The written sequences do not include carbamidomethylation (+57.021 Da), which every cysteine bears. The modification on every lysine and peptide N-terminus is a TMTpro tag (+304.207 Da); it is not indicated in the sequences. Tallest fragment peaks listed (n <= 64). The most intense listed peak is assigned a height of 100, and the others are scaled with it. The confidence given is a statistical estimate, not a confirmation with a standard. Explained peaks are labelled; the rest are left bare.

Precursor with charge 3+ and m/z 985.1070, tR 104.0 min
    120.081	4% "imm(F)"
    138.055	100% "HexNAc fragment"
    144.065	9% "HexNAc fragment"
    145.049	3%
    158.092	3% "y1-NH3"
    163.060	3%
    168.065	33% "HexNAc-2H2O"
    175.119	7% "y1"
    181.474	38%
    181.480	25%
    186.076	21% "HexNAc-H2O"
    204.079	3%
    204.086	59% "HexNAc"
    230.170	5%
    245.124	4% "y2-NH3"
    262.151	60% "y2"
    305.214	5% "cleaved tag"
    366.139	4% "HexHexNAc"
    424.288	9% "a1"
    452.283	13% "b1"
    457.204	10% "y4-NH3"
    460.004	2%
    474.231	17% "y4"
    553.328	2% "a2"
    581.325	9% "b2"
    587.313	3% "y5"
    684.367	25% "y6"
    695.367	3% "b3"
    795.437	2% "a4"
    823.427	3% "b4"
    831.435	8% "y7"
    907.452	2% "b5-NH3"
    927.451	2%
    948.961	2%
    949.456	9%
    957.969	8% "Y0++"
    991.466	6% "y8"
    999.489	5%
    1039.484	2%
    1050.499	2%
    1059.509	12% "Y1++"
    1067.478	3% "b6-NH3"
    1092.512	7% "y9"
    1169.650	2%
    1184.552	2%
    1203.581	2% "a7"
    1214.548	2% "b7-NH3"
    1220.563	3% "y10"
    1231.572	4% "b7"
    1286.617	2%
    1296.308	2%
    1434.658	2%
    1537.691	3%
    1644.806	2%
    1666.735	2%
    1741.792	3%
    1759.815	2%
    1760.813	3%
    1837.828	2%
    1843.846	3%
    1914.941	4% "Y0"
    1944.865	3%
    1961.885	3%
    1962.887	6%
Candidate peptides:
1) FENQTCFPLPDSR carrying about 1038 Da of N-glycan of unsettled composition, probability 0.90
Precursor neutral mass: 2952.299 Da

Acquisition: The study's record names Homo sapiens and Mus musculus. Conditions of this sample: run type: fraction series; material: hippocampus; tmt channels: wild type and Crbn knockout mice (4 each); fraction: 4. The protein sample was treated with trypsin for digestion. Measured on Orbitrap Eclipse (HCD).